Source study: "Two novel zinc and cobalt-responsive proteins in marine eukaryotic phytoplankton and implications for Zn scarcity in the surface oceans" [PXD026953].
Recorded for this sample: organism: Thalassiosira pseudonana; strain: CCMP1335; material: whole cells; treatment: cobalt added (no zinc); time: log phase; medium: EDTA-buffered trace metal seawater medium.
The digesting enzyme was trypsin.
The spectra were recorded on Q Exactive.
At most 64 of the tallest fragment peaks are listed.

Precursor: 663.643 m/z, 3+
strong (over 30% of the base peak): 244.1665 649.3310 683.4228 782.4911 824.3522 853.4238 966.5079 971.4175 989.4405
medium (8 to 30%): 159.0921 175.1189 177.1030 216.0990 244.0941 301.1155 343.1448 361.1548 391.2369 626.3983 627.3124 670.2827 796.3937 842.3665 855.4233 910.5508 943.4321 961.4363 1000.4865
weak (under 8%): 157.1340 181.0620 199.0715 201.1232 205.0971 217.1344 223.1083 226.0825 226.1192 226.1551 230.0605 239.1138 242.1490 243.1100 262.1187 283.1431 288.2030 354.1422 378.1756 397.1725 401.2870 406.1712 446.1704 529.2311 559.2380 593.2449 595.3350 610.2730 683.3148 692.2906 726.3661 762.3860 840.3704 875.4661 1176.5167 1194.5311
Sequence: ESGEREPGFFGFGSNFPK (very likely)
PTMs: none | Molecular formula: C91H125N23O28 | Theoretical neutral mass: 1987.9064 Da | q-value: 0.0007 | Source protein: Fucoxanthin chl a/c light-harvesting protein (Lhcr7, B8BYV4) | Measured neutral mass: 1987.907 Da
Matched peaks:
mz,ion
244.17,y2
391.24,y3
649.33,y6
796.39,y7
853.42,y8
1000.49,y9
559.24,b5
842.37,b8
989.44,b9
226.16,y2-H2O
199.07,b2-H2O
670.28,b6-H2O
824.35,b8-H2O
971.42,b9-H2O
1176.52,b11-NH3
961.44,a9
262.12,int(GFG)
406.17,int(FGSN)
Likely co-fragmented peptide: NEGLDYFNQQVGPQILR (3+), giving y1 175.12, b2 244.09, y2 288.20, b3 301.12, y3 401.29, y5 626.40, y6 683.42, b6 692.29, y7 782.49, y8 910.55